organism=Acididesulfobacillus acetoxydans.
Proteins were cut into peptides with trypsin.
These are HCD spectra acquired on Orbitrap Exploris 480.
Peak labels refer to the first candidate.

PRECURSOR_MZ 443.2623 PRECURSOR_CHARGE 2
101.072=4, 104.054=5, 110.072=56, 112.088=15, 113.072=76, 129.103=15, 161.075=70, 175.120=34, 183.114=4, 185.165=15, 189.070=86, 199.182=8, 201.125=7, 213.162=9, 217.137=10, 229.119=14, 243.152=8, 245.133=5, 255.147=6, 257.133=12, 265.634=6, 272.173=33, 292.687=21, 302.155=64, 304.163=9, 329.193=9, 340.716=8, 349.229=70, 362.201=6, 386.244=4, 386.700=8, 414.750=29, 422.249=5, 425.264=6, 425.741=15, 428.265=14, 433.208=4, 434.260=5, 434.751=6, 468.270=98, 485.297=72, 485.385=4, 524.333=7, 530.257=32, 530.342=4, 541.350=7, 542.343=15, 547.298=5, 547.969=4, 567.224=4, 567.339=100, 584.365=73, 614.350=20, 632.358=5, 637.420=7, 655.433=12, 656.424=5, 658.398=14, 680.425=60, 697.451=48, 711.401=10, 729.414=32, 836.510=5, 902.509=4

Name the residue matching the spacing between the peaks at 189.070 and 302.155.
A residue mass of 113.084, that of leucine or isoleucine (L/I), matches the observed gap of 113.085.

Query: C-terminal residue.
Arginine, i.e. R.

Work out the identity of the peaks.
m/z 104.054: imm(M)
m/z 112.088: imm(R-NH3)
m/z 161.075: a2+
m/z 175.120: y1+
m/z 185.165: internal LV-CO
m/z 189.070: b2+
m/z 213.162: internal LV
m/z 217.137: internal ML-CO
m/z 243.152: y4++
m/z 245.133: internal ML
m/z 255.147: y2-NH3+
m/z 272.173: y2+
m/z 292.687: y5++
m/z 302.155: b3+
m/z 340.716: y6-NH3++
m/z 349.229: y6++
m/z 414.750: y7++
m/z 434.260: parent-H2O++
m/z 434.751: parent-NH3++
m/z 468.270: y4-NH3+
m/z 485.297: y4+
m/z 567.339: y5-NH3+
m/z 584.365: y5+
m/z 614.350: b6+
m/z 680.425: y6-NH3+
m/z 697.451: y6+
m/z 711.401: b7+

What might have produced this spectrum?
GMLVGRPR 99%

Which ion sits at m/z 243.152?
The m/z 243.152 peak is y4++, meaning the last 4 residues (GRPR), charge 2+.

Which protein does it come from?
Glutamate mutase epsilon subunit (glmE, A0A8S0VVH7), residues 476 to 483.

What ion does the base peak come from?
Assignment for m/z 567.339: y5-NH3+, i.e. the last 5 residues (VGRPR), charge 1+ after loss of ammonia.

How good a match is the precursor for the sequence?
Calculated m/z: 443.2580; error: +9.7 ppm.